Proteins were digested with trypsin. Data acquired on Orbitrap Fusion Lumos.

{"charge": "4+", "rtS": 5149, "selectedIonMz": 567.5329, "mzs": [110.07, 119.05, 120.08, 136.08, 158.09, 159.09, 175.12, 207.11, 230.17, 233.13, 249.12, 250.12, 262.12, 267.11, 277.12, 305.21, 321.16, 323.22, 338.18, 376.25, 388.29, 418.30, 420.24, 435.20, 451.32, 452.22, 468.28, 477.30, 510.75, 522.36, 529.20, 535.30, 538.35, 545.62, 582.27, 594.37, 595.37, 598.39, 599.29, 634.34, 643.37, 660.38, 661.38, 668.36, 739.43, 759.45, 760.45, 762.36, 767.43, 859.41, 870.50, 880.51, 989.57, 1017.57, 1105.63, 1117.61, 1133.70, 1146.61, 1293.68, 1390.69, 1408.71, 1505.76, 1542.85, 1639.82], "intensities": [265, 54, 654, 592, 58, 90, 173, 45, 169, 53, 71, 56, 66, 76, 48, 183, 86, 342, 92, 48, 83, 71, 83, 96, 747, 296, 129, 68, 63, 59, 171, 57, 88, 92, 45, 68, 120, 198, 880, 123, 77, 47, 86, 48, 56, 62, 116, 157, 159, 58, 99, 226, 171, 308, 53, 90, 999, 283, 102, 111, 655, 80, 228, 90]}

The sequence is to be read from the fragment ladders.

A precursor at m/z 567.5329 with charge 4+ means a neutral mass of 2266.102 Da.

y fragments, read from the C-terminus, starting with one water and one proton (19.018):
y1 175.12: +156.10 = R
y2 338.18: +163.06 = Y
y3 452.22: +114.04 = N
y4 599.29: +147.07 = F
y5 762.36: +163.07 = Y
y6 859.41: +97.05 = P
End of the y ladder to MH+: 1407.70 = a stretch that the mass alone does not identify

The b series is read from the N-terminus and starts from a proton (1.007):
b(n) 668.36: +667.35 = a stretch that the mass alone does not identify
b(n) 767.43: +99.07 = V
b(n) 880.51: +113.08 = L/I
b(n) 1017.57: +137.06 = H
b(n) 1146.61: +129.04 = E
b(n) 1293.68: +147.07 = F
b(n) 1408.71: +115.03 = D
b(n) 1505.76: +97.05 = P

Putting the steps together: <667.35>VLHEFDPYFNYR. This is not a full sequence. Any L could be I.

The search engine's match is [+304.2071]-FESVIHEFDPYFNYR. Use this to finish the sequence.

Gap 667.35 -> [+304.2071]-FES (667.350)
The peptide's calculated mass is 2266.102 Da.

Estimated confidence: 0.99
Peak assignments:
599.29  y4
1408.71  b9
120.08  imm F
136.08  imm Y
1017.57  b6
452.22  y3
1146.61  b7
110.07  imm H
880.51  b5
305.21  tag ion
175.12  y1
529.20  internal-HEFD
989.57  a6
767.43  b4
762.36  y5
1390.69  b9-H2O
1293.68  b8
435.20  y3-NH3
338.18  y2
321.16  y2-NH3
1505.76  b10
267.11  internal-HE
262.12  internal-FN
158.09  y1-NH3
859.41  y6
739.43  a4
668.36  b3
582.27  y4-NH3